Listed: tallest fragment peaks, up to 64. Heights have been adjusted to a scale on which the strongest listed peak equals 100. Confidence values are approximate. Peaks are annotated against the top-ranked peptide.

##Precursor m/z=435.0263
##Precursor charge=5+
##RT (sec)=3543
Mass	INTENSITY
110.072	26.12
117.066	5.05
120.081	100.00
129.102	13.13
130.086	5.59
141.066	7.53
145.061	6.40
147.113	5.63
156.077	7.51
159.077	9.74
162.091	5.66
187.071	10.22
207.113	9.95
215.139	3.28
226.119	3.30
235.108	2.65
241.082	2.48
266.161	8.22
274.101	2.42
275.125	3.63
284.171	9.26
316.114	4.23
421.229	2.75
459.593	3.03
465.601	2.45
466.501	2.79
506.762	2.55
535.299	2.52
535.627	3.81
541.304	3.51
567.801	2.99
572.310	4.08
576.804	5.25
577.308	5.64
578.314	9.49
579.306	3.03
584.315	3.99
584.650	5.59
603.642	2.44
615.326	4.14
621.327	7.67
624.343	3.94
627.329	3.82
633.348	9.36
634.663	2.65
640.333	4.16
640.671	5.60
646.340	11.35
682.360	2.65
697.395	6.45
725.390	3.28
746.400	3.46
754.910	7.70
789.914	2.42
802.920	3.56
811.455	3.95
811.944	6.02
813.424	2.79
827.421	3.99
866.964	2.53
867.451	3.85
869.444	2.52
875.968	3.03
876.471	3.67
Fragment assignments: 110.07: imm H, 117.07: int(SG-CO), 120.08: imm F, 129.10: y1-H2O, 130.09: y1-NH3, 145.06: int(SG), 147.11: y1, 159.08: int(GE-CO), 187.07: int(GE), 207.11: a2, 235.11: b2, 266.16: y2-H2O, 274.10: int(SGE), 275.13: int(HH), 284.17: y2, 316.11: int(GEE), 421.23: y3, 541.30: y12 3+, 567.80: y8-H2O 2+, 576.80: y8 2+, 577.31: y8 2+ isotope, 584.32: y13 3+, 584.65: y13 3+ isotope, 624.34: y9-H2O 2+, 627.33: y14 3+, 633.35: y9 2+, 646.34: y15 3+, 697.40: y10 2+, 746.40: y11-NH3 2+, 754.91: y11 2+, 811.46: y12 2+, 866.96: y13-H2O 2+, 867.45: y13-NH3 2+, 875.97: y13 2+, 876.47: y13 2+ isotope
Top candidate: FSGEELDKLWREFLHHK (near certain, 99%)
Modified residues: none
Elemental formula: C101H147N27O27
Matched intensity: 73%
Bond coverage: 11 of 16
Species: Homo sapiens
Order not shown by the fragments: F1-S2, W10-L14

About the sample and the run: The biological material was derived from Homo sapiens. Protein cleavage by trypsin. Precursors were fragmented using HCD.